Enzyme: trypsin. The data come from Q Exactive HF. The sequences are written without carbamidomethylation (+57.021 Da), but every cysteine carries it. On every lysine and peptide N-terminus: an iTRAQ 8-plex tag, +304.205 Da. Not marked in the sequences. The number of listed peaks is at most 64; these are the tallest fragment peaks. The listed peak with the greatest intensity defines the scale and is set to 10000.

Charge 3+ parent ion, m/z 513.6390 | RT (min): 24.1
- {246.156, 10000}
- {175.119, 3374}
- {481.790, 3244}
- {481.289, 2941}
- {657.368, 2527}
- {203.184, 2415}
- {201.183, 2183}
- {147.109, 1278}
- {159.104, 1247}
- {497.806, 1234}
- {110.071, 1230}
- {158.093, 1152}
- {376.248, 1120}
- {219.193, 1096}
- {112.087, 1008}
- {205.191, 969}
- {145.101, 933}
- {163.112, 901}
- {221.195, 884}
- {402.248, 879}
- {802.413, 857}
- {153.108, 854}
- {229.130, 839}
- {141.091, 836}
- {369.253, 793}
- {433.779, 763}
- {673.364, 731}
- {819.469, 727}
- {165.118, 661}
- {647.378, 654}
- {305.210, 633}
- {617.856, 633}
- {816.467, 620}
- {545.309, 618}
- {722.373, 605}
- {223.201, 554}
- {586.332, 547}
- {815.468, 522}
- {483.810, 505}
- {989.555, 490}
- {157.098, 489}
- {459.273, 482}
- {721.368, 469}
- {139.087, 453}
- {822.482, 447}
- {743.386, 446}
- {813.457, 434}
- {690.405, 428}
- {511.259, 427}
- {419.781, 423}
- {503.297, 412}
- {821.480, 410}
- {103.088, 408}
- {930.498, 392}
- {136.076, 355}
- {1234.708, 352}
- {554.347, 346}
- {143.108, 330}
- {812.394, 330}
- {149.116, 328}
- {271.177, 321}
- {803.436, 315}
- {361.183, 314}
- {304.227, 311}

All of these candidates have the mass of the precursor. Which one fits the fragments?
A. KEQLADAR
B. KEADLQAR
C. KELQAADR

Option A: KEQLADAR.

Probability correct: 99%
Assigned peaks: y1 (175.119), y2 (246.156), y3 (361.183), y5 (545.309), y6 (673.364), y7 (802.413), b1++ (369.253), b2++ (433.779), b3++ (497.806), b4++ (554.347), b6++ (647.378), y1-NH3 (158.093), y2-NH3 (229.130), imm(R-NH3) (112.087), tag ion (305.210)